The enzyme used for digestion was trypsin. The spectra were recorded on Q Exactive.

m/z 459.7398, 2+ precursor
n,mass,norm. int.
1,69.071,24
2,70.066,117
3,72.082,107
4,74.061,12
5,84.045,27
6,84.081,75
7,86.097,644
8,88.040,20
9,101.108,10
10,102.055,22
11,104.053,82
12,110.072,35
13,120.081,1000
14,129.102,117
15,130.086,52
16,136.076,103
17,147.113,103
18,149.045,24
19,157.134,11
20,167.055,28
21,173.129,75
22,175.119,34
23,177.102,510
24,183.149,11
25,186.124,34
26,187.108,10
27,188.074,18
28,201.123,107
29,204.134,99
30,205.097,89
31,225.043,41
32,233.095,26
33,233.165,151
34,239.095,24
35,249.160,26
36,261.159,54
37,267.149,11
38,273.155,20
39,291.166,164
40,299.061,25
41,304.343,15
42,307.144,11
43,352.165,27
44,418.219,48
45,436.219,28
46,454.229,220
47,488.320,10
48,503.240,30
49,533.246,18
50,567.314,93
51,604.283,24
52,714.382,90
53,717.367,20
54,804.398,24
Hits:
- GFFIYSGK, probability 0.99
Theoretical neutral mass: 917.4647 Da; Explained intensity: 77%; Backbone bonds with an ion: 6 of 7; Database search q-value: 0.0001; Measured neutral mass: 917.465 Da
Fragment annotation:
mz,ion
147.113,y1
204.134,y2
291.166,y3
454.229,y4
567.314,y5
714.382,y6
205.097,b2
352.165,b3
129.102,y1-H2O
130.086,y1-NH3
186.124,y2-H2O
187.108,y2-NH3
273.155,y3-H2O
436.219,y4-H2O
177.102,a2
233.165,int FI-CO
261.159,int FI
84.081,imm K-NH3
86.097,imm L/I
101.108,imm K
120.081,imm F
136.076,imm Y